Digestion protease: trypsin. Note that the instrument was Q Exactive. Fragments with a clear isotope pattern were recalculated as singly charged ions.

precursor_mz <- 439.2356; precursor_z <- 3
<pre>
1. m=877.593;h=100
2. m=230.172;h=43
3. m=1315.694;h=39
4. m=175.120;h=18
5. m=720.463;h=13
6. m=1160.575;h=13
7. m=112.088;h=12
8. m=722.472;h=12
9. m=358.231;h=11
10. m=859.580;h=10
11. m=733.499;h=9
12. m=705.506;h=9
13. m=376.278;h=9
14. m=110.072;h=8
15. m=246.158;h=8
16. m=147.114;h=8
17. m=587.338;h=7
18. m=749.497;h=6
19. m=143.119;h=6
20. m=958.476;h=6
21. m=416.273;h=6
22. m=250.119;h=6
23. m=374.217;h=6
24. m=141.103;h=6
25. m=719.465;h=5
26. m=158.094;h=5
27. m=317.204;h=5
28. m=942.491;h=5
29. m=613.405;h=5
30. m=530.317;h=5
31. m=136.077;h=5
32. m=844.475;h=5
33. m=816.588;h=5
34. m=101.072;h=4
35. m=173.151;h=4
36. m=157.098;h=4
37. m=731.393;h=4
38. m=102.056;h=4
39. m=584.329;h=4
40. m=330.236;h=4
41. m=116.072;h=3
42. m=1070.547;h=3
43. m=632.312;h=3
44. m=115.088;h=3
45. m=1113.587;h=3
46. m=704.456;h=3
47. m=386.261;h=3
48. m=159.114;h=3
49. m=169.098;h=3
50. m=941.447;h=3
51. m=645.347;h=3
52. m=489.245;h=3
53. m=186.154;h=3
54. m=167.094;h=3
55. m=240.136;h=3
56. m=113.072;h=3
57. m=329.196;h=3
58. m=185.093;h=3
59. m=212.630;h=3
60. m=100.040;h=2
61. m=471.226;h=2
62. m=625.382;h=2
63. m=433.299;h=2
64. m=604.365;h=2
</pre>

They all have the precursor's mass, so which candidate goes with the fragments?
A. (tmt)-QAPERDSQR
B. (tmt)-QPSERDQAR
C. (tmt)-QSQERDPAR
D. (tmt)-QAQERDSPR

The answer is (tmt)-QPSERDQAR, option B. How many b and y ions match? 3 for A, 9 for B, 5 for C and 3 for D.

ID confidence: 0.99
Assignments:
101.072 → imm(Q)
102.056 → imm(E)
112.088 → imm(R-NH3)
158.094 → y(1)-NH3
175.120 → y(1)
230.172 → tag ion
246.158 → y(2)
330.236 → a(1)
358.231 → b(1)
374.217 → y(3)
489.245 → y(4)
645.347 → y(5)
941.447 → y(8)-NH3
942.491 → b(6)
958.476 → y(8)
1070.547 → b(7)
1315.694 → precursor